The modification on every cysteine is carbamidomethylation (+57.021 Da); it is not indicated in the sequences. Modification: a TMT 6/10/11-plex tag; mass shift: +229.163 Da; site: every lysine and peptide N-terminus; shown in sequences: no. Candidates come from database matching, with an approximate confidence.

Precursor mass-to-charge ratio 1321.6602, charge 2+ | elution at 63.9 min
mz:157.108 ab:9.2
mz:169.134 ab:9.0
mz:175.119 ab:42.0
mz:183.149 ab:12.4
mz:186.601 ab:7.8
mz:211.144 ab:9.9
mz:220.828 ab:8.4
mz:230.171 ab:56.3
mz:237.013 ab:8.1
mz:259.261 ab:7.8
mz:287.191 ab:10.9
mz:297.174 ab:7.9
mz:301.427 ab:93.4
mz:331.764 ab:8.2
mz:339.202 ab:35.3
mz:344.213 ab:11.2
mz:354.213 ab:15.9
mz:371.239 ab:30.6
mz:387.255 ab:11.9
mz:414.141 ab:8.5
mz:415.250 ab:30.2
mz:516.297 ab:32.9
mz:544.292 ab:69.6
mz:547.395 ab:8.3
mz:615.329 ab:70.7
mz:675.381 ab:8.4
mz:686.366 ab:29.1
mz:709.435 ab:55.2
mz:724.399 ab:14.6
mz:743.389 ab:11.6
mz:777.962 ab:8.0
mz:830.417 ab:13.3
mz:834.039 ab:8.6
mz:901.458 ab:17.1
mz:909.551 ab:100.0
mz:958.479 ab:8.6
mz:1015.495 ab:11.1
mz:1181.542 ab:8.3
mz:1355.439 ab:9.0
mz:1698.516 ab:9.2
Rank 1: GGAEAAGSAGGAAGGDMTDSIPLQPVR
Assignment confidence: high, 99%
Alternative assignments: none close
Mods: only the fixed ones; Formula: C106[13C]4H181N32[15N]O40S; Monoisotopic mass: 2641.2969 Da; Error: +3.4 ppm; Matched intensity: 75%; Bond coverage: 15 of 26; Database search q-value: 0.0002; From protein: Phospholipid-transporting ATPase (Atp9a, Q6DI68); Location: 44-70; Species: Mus musculus
Fragment matches:
  909.551 y8
  615.329 b5
  544.292 b4
  230.171 cleaved tag
  709.435 y6
  175.119 y1
  339.202 int PLQ
  516.297 a4
  371.239 y3
  415.250 b3
  686.366 b6
  901.458 b9
  354.213 y3-NH3
  830.417 b8
  183.149 int IP-CO
  387.255 a3
  743.389 b7
  344.213 b2
  1015.495 b11
  287.191 b1
  211.144 int IP
  157.108 y1-H2O
  958.479 b10

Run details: Sample organism: Mus musculus. The sample: run type: fraction series; material: hippocampus; time: 12 months of age; extract: RIPA-insoluble fraction (8 M urea, 2% SDS); tmt mix: wild type and N40K transgenic; fraction: 28. The peptides result from digestion with trypsin. Recorded with HCD fragmentation (instrument: Q Exactive HF).